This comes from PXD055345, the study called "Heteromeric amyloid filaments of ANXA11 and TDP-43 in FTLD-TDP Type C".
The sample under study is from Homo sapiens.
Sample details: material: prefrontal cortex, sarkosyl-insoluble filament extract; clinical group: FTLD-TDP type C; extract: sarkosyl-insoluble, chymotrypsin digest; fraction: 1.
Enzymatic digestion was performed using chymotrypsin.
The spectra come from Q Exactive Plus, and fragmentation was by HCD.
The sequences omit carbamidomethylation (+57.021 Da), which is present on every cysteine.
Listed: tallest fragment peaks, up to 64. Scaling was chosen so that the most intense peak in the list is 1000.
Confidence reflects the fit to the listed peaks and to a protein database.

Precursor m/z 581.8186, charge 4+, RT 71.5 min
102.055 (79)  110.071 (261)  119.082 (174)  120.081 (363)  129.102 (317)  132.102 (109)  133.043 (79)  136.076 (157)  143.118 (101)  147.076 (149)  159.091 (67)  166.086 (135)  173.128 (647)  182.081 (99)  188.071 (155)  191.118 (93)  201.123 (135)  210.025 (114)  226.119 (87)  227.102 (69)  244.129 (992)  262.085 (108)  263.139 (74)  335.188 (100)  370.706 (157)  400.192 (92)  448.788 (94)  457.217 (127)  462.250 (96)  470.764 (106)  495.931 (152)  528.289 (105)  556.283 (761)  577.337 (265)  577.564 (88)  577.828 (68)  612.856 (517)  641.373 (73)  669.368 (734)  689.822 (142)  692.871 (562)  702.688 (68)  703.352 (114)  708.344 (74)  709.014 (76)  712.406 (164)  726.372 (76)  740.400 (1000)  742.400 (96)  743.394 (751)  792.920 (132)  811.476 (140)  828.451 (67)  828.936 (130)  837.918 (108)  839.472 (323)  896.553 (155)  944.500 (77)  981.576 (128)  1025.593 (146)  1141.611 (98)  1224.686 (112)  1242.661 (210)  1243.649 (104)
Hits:
  RQDGVLAVTCAQEGVIRVKPQ (secure, 99%)
Modifications: only the fixed ones | Elemental formula: C98H170N32O31S | Intensity explained: 68% | Cleavages seen: 12 of 20 | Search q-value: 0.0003 | Neutral mass: 2323.245 Da | Cleavage: one end was not made by the enzyme
Matched peaks:
102.055 (79)(imm. E)  110.071 (261)(?)  119.082 (174)(?)  120.081 (363)(?)  129.102 (317)(?)  132.102 (109)(?)  133.043 (79)(imm. C(cam))  136.076 (157)(?)  143.118 (101)(?)  147.076 (149)(y1)  159.091 (67)(?)  166.086 (135)(?)  173.128 (647)(VT-CO internal)  182.081 (99)(?)  188.071 (155)(?)  191.118 (93)(?)  201.123 (135)(VT internal)  210.025 (114)(?)  226.119 (87)(y2-H2O)  227.102 (69)(y2-NH3)  244.129 (992)(y2)  262.085 (108)(TC internal)  263.139 (74)(?)  335.188 (100)(b6²⁺)  370.706 (157)(b7²⁺)  400.192 (92)(b3)  448.788 (94)(y8²⁺)  457.217 (127)(b4)  462.250 (96)(y12³⁺)  470.764 (106)(b9²⁺)  495.931 (152)(y13³⁺)  528.289 (105)(a5)  556.283 (761)(b5)  577.337 (265)(y10²⁺)  577.564 (88)(parent-NH3⁴⁺)  577.828 (68)(?)  612.856 (517)(y11²⁺)  641.373 (73)(a6)  669.368 (734)(b6)  689.822 (142)(?)  692.871 (562)(y12²⁺)  702.688 (68)(?)  703.352 (114)(?)  708.344 (74)(?)  709.014 (76)(?)  712.406 (164)(a7)  726.372 (76)(?)  740.400 (1000)(b7)  742.400 (96)(?)  743.394 (751)(y13²⁺)  792.920 (132)(y14²⁺)  811.476 (140)(a8)  828.451 (67)(y15²⁺)  828.936 (130)(?)  837.918 (108)(?)  839.472 (323)(b8)  896.553 (155)(?)  944.500 (77)(?)  981.576 (128)(?)  1025.593 (146)(?)  1141.611 (98)(?)  1224.686 (112)(?)  1242.661 (210)(?)  1243.649 (104)(?)